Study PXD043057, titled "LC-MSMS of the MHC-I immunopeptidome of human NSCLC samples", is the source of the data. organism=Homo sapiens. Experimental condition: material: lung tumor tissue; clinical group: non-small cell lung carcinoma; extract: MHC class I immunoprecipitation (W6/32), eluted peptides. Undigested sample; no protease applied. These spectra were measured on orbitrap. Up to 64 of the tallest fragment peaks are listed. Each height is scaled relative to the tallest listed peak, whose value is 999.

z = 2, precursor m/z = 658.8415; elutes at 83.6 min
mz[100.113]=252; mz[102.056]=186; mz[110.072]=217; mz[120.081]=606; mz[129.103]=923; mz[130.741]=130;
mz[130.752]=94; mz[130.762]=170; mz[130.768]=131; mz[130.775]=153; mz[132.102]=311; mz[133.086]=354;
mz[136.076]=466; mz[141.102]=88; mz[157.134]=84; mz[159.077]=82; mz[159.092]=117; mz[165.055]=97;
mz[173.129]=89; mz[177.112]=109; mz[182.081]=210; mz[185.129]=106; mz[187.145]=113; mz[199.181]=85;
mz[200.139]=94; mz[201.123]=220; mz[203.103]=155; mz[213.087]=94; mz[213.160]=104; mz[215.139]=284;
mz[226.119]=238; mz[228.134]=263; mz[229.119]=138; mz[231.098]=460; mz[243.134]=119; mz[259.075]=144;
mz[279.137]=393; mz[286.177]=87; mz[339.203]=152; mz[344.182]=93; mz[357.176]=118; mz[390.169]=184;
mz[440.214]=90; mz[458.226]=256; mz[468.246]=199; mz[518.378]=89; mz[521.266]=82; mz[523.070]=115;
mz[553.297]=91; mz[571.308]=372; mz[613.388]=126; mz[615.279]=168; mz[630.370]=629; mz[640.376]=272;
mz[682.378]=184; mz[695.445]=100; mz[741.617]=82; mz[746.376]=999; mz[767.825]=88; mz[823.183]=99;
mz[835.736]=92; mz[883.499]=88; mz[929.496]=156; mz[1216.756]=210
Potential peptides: {"TELNLPQLEM[+15.9949]L": "99%"}
Elemental formula: C57H97N13O20S | Calculated monoisotopic mass: 1315.6694 Da | Precursor mass error: -0.7 ppm | Intensity explained: 37% | Backbone bonds with an ion: 7 of 10 | Protein: Prefoldin subunit 5 (PFDN5, Q99471) | Location: 8-18 | Measured neutral mass: 1315.668 Da
Labelled peaks: 102.056 [Imm-E], 132.102 [y1], 203.103 [a2], 213.087 [b2-H2O], 215.139 [y2-CH4SO], 231.098 [b2], 279.137 [y2], 339.203 [internal LPQ], 344.182 [b3], 357.176 [internal ELN], 390.169 [y3-H2O], 440.214 [b4-H2O], 458.226 [b4], 468.246 [internal PQLE], 521.266 [y4], 553.297 [b5-H2O], 571.308 [b5], 615.279 [internal PQLEM[+15.9949]], 682.378 [y6-CH4SO], 746.376 [y6]